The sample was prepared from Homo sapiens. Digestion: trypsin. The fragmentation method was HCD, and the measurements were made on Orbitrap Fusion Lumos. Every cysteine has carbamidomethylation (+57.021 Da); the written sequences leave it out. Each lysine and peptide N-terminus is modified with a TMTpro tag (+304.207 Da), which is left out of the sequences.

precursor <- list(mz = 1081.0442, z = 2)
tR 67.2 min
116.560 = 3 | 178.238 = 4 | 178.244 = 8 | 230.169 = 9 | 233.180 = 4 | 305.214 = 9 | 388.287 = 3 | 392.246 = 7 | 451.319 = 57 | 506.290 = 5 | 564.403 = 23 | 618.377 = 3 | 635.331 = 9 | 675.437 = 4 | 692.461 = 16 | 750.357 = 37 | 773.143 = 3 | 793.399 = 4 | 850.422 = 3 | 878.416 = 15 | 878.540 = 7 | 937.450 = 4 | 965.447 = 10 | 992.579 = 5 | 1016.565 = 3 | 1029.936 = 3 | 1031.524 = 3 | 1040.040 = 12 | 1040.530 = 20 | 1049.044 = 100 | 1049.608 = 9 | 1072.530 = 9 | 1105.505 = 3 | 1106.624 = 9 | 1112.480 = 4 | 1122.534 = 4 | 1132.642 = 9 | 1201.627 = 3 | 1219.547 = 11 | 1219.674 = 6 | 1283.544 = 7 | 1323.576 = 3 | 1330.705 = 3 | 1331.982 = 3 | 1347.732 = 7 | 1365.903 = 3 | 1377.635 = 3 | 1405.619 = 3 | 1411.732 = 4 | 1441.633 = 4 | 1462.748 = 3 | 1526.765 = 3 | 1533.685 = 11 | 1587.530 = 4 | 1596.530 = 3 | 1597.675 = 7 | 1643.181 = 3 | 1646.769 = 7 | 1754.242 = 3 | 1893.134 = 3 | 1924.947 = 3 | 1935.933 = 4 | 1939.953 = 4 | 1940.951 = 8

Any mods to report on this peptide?
Yes, specifically oxidation on M7.

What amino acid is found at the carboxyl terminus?
The residue is lysine (K).

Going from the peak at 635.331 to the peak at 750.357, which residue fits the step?
For a gap of 115.026, the match is aspartate (D), with residue mass 115.027.

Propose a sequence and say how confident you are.
SNEDQSM[+15.9949]GNWQIK (0.99)

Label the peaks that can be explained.
1049.044 -> precursor-64^2+ | 451.319 -> y1 | 750.357 -> b4 | 564.403 -> y2 | 692.461 -> y3 | 878.416 -> b5 | 1219.547 -> b9-64 | 1533.685 -> b11-64 | 965.447 -> b6 | 1049.608 -> y6 | 1132.642 -> y7-64 | 305.214 -> tag ion | 1072.530 -> precursor-17^2+ | 635.331 -> b3 | 392.246 -> b1 | 1597.675 -> b11 | 878.540 -> y4 | 1283.544 -> b9 | 1347.732 -> y9-64 | 1646.769 -> b12-64 | 1219.674 -> y8-64 | 506.290 -> b2 | 992.579 -> y5 | 937.450 -> a6 | 1112.480 -> b7 | 1411.732 -> y9 | 675.437 -> y3-17 | 1105.505 -> b8-64 | 1405.619 -> b10-64 | 1526.765 -> y10 | 850.422 -> a5

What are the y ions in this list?
y1, y2, y3, y4, y5, y6, y9 and y10.

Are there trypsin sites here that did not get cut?
Missed sites: 0.